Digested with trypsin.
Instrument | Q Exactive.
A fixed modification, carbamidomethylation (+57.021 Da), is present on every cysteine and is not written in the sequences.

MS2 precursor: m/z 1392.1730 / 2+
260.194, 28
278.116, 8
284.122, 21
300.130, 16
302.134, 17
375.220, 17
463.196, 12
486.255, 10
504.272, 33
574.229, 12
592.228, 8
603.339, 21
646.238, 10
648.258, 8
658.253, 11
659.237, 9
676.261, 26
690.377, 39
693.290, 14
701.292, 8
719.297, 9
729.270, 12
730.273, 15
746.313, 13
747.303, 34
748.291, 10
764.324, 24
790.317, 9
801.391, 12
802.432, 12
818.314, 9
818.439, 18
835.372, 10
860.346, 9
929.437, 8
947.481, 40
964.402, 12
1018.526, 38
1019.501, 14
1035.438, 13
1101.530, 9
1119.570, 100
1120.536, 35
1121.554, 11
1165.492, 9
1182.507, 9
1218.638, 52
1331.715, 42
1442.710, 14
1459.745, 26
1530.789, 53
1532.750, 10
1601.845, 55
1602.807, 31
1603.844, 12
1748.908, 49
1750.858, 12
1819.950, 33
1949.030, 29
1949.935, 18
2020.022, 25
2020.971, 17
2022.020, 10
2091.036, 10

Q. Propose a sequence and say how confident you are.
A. ATEYNNAAEAFAAQLVTAEQSVEDLK (confident)

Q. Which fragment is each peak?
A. 260.194 y2 | 278.116 internal YN | 284.122 b3-H2O | 300.130 internal NNA | 302.134 b3 | 375.220 y3 | 463.196 internal YNNA | 486.255 y4-H2O | 504.272 y4 | 603.339 y5 | 676.261 b6-NH3 | 690.377 y6 | 693.290 b6 | 746.313 b7-H2O | 747.303 b7-NH3 | 764.324 b7 | 801.391 y7-NH3 | 818.439 y7 | 835.372 b8 | 947.481 y8 | 964.402 b9 | 1035.438 b10 | 1101.530 y10-H2O | 1119.570 y10 | 1165.492 b11-NH3 | 1182.507 b11 | 1218.638 y11 | 1331.715 y12 | 1442.710 y13-NH3 | 1459.745 y13 | 1530.789 y14 | 1601.845 y15 | 1748.908 y16 | 1819.950 y17 | 2020.022 y19 | 2091.036 y20

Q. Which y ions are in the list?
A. y2, y3, y4, y5, y6, y7, y8, y10, y11, y12, y13, y14, y15, y16, y17, y19 and y20.

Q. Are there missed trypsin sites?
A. There are none.

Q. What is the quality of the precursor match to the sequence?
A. Since the calculated m/z is 1392.1721, the error works out to +0.6 ppm.

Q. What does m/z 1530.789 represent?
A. You are looking at y14 at m/z 1530.789, which corresponds to the last 14 residues (AQLVTAEQSVEDLK), charge 1+.